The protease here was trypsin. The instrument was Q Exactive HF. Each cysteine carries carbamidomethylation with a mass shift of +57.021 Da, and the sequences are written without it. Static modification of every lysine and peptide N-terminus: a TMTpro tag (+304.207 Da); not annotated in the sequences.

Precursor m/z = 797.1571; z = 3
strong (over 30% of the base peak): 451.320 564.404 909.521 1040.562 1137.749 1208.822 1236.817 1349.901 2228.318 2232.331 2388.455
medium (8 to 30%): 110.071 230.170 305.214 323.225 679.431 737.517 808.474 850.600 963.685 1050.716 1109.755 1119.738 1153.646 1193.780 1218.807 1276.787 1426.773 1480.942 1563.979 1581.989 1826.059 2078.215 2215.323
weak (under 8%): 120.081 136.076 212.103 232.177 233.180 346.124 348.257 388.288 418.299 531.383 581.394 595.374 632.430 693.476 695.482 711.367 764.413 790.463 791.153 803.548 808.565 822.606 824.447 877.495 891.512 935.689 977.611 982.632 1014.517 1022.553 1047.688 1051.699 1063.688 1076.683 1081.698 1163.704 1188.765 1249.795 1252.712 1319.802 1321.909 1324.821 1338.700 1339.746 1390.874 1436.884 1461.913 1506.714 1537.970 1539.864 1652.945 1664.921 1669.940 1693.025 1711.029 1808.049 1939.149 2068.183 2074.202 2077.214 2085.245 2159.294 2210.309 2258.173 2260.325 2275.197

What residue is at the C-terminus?
K = lysine.

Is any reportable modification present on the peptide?
The answer is no.

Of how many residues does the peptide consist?
The peptide is 13 residues long.

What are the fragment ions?
451.32 → y1
564.40 → y2
679.43 → y3
808.47 → y4
909.52 → y5
1040.56 → y6
1153.65 → y7
1252.71 → y8
1339.75 → y9
1426.77 → y10
1539.86 → y11
1652.95 → y12
737.52 → b1
850.60 → b2
963.69 → b3
1050.72 → b4
1137.75 → b5
1236.82 → b6
1349.90 → b7
1480.94 → b8
1581.99 → b9
1711.03 → b10
1826.06 → b11
1939.15 → b12
790.46 → y4-H2O
891.51 → y5-H2O
1022.55 → y6-H2O
1119.74 → b5-H2O
1218.81 → b6-H2O
1563.98 → b9-H2O
1693.03 → b10-H2O
1808.05 → b11-H2O
822.61 → a2
935.69 → a3
1109.76 → a5
1208.82 → a6
1321.91 → a7
791.15 → prec-H2O 3+
346.12 → int. TED
305.21 → whole tag

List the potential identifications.
1) KIISSVIMTEDIK | 99%

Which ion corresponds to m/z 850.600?
m/z 850.600 corresponds to b2, i.e. the first 2 residues (KI), charge 1+.

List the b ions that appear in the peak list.
b1, b2, b3, b4, b5, b6, b7, b8, b9, b10, b11 and b12.

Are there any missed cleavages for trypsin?
1 missed, following K1.